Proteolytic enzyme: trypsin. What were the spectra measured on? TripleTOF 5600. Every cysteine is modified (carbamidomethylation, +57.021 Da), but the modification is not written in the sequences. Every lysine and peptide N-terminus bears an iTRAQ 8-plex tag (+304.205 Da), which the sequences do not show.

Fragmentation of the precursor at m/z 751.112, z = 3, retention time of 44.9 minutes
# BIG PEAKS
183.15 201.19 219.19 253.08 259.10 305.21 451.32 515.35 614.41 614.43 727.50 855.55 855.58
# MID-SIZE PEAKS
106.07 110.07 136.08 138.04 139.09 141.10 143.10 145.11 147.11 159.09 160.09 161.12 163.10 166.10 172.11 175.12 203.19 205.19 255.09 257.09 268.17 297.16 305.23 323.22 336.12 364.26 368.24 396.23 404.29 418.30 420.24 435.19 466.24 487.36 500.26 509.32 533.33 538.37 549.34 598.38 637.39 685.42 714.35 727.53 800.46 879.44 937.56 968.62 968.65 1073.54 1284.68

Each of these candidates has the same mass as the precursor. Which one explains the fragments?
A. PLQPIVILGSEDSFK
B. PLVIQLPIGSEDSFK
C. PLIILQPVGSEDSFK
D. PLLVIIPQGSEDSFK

B.

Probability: 0.99
Fragment matches: {"y1": 451.32, "y2": 598.38, "y3": 685.42, "y4": 800.46, "y7": 1073.54, "b2": 515.35, "b3": 614.41, "b4": 727.50, "b5": 855.55, "b6": 968.65, "y6-NH3++": 500.26, "a2": 487.36}